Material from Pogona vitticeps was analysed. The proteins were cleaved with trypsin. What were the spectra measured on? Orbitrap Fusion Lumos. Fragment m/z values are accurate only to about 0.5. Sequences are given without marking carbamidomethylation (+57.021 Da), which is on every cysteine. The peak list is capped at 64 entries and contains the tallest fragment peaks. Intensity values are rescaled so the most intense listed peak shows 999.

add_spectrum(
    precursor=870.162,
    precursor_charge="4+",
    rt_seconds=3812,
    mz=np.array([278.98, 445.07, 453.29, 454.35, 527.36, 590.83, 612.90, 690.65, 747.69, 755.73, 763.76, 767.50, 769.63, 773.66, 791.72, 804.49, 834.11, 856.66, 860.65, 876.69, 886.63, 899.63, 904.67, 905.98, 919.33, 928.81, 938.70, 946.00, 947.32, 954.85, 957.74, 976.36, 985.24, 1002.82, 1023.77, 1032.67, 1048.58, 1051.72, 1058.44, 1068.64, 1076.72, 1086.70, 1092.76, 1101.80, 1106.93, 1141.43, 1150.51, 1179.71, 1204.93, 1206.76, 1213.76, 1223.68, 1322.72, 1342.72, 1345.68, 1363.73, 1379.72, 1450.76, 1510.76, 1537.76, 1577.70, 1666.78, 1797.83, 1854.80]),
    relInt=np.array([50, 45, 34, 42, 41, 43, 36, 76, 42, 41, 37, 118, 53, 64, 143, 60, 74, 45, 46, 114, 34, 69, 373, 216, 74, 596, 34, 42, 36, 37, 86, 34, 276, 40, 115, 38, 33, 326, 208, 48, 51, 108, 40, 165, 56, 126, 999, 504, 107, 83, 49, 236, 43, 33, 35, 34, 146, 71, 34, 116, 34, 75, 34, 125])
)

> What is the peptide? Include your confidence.
1) FRCPETLFQPSFIGMESAGVHETTYNSIMK: firm, 99%

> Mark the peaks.
y21^3 at 767.50; y14^2 at 769.63; b6 at 791.72; y15^2 at 834.11; y7 at 856.66; a7 at 876.69; b7-H2O at 886.63; y16^2 at 899.63; b7 at 904.67; y8 at 957.74; a8 at 1023.77; b8 at 1051.72; y19^2 at 1058.44; y9-H2O at 1068.64; y9 at 1086.70; y20-H2O^2 at 1092.76; y20^2 at 1101.80; y21-H2O^2 at 1141.43; y21^2 at 1150.51; b9 at 1179.71; y10-NH3 at 1206.76; y10 at 1223.68; y11 at 1322.72; b11 at 1363.73; y12 at 1379.72; y13 at 1450.76; b12 at 1510.76; y14 at 1537.76; y16 at 1797.83; y17 at 1854.80

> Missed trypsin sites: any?
The number of missed sites is 1: after R2.